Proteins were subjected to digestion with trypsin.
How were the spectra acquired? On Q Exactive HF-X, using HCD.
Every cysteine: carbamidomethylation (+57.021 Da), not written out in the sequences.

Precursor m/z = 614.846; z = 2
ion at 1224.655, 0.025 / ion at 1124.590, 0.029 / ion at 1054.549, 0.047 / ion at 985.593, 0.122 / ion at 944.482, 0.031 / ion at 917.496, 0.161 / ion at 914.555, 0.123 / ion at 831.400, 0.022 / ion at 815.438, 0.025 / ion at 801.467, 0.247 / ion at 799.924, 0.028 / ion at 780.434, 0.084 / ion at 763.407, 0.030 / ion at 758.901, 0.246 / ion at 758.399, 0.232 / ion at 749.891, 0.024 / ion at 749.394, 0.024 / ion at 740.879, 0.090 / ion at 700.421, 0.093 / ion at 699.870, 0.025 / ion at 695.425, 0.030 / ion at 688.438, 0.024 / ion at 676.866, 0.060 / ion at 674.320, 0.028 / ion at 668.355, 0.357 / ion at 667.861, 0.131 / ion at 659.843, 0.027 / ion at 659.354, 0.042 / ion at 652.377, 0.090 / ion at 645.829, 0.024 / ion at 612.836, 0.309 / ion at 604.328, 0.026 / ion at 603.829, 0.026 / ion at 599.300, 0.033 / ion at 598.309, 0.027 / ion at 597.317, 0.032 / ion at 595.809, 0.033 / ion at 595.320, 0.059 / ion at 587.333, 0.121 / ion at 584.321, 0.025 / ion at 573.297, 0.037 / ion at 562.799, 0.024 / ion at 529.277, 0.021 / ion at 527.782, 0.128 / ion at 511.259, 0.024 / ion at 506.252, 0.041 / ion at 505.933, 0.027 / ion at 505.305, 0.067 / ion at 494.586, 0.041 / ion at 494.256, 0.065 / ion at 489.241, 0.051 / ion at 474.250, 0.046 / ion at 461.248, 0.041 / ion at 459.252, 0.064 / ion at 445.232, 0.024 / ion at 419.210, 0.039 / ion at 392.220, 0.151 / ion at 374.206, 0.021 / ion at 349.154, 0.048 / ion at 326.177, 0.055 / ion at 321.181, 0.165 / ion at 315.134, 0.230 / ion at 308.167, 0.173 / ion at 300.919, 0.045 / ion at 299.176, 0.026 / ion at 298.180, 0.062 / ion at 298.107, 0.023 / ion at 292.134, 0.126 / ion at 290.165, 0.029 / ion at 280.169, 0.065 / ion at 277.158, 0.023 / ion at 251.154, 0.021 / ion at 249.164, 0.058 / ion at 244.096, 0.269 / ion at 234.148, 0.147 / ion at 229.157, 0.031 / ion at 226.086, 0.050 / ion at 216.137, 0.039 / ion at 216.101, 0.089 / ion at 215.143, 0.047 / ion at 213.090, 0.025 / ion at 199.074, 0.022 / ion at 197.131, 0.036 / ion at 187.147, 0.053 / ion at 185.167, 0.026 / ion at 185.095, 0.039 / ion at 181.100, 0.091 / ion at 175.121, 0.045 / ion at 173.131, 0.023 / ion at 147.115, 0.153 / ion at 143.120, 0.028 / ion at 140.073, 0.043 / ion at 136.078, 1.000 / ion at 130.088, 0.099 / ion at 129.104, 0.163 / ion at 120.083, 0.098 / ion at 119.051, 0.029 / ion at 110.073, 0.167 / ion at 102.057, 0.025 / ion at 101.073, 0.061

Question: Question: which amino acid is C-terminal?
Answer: Residue: arginine (R).

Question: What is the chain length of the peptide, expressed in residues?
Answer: 11 residues long.

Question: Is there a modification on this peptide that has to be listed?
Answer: Negative.

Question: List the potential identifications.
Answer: {"NEALTILNNAR": 0.99}

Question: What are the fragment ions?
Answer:
- imm E, 102.06
- y1, 175.12
- a2, 216.10
- b2-H2O, 226.09
- b2, 244.10
- b3-NH3, 298.11
- b3, 315.13
- y4, 474.25
- b5-H2O, 511.26
- y5, 587.33
- y6, 700.42
- y7, 801.47
- y8, 914.56
- y9, 985.59